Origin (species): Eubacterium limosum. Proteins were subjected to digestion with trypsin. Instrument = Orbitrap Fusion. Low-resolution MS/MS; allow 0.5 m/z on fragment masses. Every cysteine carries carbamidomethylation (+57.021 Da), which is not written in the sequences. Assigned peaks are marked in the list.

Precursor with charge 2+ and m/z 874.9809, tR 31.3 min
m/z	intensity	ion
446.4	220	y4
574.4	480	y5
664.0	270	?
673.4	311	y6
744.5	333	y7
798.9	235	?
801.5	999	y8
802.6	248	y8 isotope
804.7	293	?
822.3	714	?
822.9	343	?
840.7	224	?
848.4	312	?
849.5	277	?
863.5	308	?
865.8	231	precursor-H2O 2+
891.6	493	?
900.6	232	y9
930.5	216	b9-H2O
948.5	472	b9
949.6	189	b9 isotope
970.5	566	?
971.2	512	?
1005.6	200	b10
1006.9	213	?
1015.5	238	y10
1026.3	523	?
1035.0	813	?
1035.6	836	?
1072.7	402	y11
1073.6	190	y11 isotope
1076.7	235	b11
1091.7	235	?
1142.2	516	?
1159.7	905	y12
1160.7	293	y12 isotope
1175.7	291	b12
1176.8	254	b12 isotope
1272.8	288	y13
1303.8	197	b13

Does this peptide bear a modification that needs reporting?
Negative.

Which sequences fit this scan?
YVTIISGDVGAVQASIR
Confidence: 99%
Other possibilities: none in contention

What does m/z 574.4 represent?
At m/z 574.4 the ion is y5, which denotes the last 5 residues (QASIR), charge 1+.

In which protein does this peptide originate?
BMC domain-containing protein (B2M23_06205, A0A0U3FCA1), residues 42 to 58.